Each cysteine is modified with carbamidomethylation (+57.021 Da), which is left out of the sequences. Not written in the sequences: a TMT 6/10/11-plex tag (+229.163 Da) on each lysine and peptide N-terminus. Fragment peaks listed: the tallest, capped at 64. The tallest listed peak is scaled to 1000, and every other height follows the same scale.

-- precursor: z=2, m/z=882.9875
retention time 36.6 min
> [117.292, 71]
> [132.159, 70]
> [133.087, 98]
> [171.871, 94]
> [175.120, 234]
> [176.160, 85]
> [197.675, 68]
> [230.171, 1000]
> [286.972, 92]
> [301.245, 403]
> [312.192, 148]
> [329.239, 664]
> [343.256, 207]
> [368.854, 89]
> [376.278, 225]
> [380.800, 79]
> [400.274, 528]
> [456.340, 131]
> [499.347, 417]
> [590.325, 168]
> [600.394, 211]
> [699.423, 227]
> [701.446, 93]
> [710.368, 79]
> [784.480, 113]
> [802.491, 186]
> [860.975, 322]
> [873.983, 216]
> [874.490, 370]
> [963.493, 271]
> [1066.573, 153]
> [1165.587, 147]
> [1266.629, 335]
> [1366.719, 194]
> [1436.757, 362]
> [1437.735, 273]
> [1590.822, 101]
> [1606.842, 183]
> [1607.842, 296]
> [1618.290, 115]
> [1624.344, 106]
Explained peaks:
mz,ion
175.120,y1 +R
590.325,y5
963.493,y8 +PFE
1165.587,y10 +TT
1266.629,y11 +T
1436.757,y13 +AV
329.239,b1 +V
400.274,b2 +A
499.347,b3 +V
600.394,b4 +T
701.446,b5 +T
802.491,b6 +T
710.368,y13-NH3++
784.480,b6-H2O
301.245,a1
873.983,precursor-H2O++
874.490,precursor-NH3++
230.171,cleaved tag
Best hit: VAVTTTPFENTSIR
Assignment confidence: 99%
Elemental formula: C75[13C]4H130N19[15N]O25
Monoisotopic mass: 1763.9621 Da
Bonds covered: 8 of 13
Species: Mus musculus
Neutral mass: 1763.960 Da
Order not shown by the fragments: P7-E9, N10-I13

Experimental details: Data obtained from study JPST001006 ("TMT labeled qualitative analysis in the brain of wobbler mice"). The sample was obtained from Mus musculus. Recorded for this sample: material: brain; tmt mix: wobbler and wild type; fraction: 12. Cleavage enzyme: trypsin. Note that the instrument was Q Exactive.